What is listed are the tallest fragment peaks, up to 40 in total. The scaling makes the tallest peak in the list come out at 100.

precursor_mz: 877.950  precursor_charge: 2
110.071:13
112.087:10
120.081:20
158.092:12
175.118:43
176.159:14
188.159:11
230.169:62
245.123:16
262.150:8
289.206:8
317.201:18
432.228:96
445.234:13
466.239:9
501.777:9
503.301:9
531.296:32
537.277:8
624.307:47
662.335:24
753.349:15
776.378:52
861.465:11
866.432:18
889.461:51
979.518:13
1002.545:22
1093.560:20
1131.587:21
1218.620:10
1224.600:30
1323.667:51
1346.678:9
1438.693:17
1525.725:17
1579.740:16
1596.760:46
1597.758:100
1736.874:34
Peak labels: 175.118 = y1 +R, 262.150 = y2 +S, 466.239 = y4 +GF, 537.277 = y5 +A, 624.307 = y6 +S, 753.349 = y7 +E, 866.432 = y8 +L, 979.518 = y9 +L, 1093.560 = y10 +N, 1224.600 = y11 +M, 1323.667 = y12 +V, 1438.693 = y13 +D, 317.201 = b1 +(+229.16)-S, 432.228 = b2 +D, 531.296 = b3 +V, 662.335 = b4 +M, 776.378 = b5 +N, 889.461 = b6 +L, 1002.545 = b7 +L, 1131.587 = b8 +E, 1218.620 = b9 +S, 1346.678 = b11 +AG, 158.092 = y1-NH3, 245.123 = y2-NH3, 289.206 = a1, 503.301 = a3, 861.465 = a6, 112.087 = Imm-R-NH3, 120.081 = Imm-F, 230.169 = tag ion
Peptide matches: {"(+229.16)-SDVMNLLESAGFSR": "99%"}
Mods: a TMT 6/10/11-plex tag on the N-terminus; Backbone bonds with an ion: 13 of 13; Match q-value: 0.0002; Protein: Structural maintenance of chromosomes protein 3 (NEMVEDRAFT_v1g50013, A7SQ80); Species: Nematostella vectensis; Observed mass: 1753.885 Da; Order not shown by the fragments: none

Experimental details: Source species: Nematostella vectensis. Experimental condition: material: decellularized mesoglea (extracellular matrix). The proteins had been digested by trypsin. Which instrument? Q Exactive.